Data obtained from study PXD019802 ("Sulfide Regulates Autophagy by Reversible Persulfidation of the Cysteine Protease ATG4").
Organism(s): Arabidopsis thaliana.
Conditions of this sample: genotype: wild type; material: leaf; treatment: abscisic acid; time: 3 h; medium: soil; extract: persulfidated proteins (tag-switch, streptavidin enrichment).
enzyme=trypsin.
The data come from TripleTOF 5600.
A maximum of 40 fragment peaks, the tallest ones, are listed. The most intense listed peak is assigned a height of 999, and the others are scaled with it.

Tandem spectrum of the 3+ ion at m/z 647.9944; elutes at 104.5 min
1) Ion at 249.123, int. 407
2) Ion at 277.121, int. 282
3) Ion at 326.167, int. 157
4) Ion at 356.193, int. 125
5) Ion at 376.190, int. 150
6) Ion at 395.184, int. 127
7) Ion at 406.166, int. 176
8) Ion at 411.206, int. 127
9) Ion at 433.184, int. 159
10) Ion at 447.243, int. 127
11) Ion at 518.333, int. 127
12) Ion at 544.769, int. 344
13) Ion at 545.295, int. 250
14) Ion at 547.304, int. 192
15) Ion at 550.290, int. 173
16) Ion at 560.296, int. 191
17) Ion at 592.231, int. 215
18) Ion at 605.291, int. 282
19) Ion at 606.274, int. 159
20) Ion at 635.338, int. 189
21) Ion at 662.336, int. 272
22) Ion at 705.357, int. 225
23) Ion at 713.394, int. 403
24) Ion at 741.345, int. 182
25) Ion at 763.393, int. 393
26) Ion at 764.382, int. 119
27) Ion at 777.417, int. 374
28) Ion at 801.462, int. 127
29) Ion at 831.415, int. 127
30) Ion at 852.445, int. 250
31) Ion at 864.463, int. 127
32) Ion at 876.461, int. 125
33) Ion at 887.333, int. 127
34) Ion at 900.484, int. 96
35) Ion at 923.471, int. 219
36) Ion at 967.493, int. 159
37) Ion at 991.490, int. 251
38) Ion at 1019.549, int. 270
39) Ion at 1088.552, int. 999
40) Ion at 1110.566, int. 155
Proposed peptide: FETLSYLPDLTDSELAK (near certain)
Modifications: none
Theoretical neutral mass: 1940.9619 Da
Intensity explained: 38%
Order taken from the database: F1-E2, T3-Y6, S13-K17
Marked peaks:
1) Ion at 249.123, int. 407 a2
2) Ion at 277.121, int. 282 b2
3) Ion at 326.167, int. 157 ?
4) Ion at 356.193, int. 125 ?
5) Ion at 376.190, int. 150 ?
6) Ion at 395.184, int. 127 ?
7) Ion at 406.166, int. 176 ?
8) Ion at 411.206, int. 127 ?
9) Ion at 433.184, int. 159 ?
10) Ion at 447.243, int. 127 ?
11) Ion at 518.333, int. 127 ?
12) Ion at 544.769, int. 344 y10++
13) Ion at 545.295, int. 250 ?
14) Ion at 547.304, int. 192 y5
15) Ion at 550.290, int. 173 ?
16) Ion at 560.296, int. 191 ?
17) Ion at 592.231, int. 215 ?
18) Ion at 605.291, int. 282 ?
19) Ion at 606.274, int. 159 ?
20) Ion at 635.338, int. 189 ?
21) Ion at 662.336, int. 272 y6
22) Ion at 705.357, int. 225 ?
23) Ion at 713.394, int. 403 ?
24) Ion at 741.345, int. 182 b6
25) Ion at 763.393, int. 393 y7
26) Ion at 764.382, int. 119 ?
27) Ion at 777.417, int. 374 ?
28) Ion at 801.462, int. 127 ?
29) Ion at 831.415, int. 127 ?
30) Ion at 852.445, int. 250 ?
31) Ion at 864.463, int. 127 ?
32) Ion at 876.461, int. 125 y8
33) Ion at 887.333, int. 127 ?
34) Ion at 900.484, int. 96 ?
35) Ion at 923.471, int. 219 ?
36) Ion at 967.493, int. 159 ?
37) Ion at 991.490, int. 251 y9
38) Ion at 1019.549, int. 270 ?
39) Ion at 1088.552, int. 999 y10
40) Ion at 1110.566, int. 155 ?